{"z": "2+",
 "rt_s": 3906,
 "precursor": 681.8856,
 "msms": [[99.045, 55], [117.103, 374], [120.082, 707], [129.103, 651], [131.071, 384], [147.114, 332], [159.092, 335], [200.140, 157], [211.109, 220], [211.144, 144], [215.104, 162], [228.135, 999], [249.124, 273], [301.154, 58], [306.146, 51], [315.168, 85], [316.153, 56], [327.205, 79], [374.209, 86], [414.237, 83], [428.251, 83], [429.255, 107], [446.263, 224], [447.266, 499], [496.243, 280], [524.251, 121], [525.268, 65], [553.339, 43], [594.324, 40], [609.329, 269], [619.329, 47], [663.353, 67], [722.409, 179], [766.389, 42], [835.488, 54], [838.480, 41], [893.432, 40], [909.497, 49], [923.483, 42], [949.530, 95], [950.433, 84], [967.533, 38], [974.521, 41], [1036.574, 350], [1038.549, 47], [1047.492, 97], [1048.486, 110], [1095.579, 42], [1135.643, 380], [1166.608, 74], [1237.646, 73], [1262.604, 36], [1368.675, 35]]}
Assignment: VQVSNLILGYEK [99%]
Molecular formula: C62H103N15O19 | Precursor mass error: +0.9 ppm | Explained intensity: 48% | Backbone bonds with an ion: 8 of 11 | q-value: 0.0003 | Protein's organism: Plasmodium falciparum | Stretches of unproven order: V1-Q2, G9-E11
Explained peaks: {"y1-H2O": 129.103, "y1": 147.114, "a2": 200.140, "b2-NH3": 211.109, "b2": 228.135, "int VSN": 301.154, "int QVS": 315.168, "b3": 327.205, "b4": 414.237, "int SNLI": 428.251, "y4": 496.243, "y5": 609.329, "y6": 722.409, "y7": 835.488, "y8": 949.530, "y9": 1036.574, "y10": 1135.643}

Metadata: In terms of species, the sample is from Plasmodium falciparum 3D7. Recorded for this sample: strain: 3D7. The digesting enzyme was trypsin. Fragmentation was carried out by HCD, with Q Exactive HF-X as the instrument.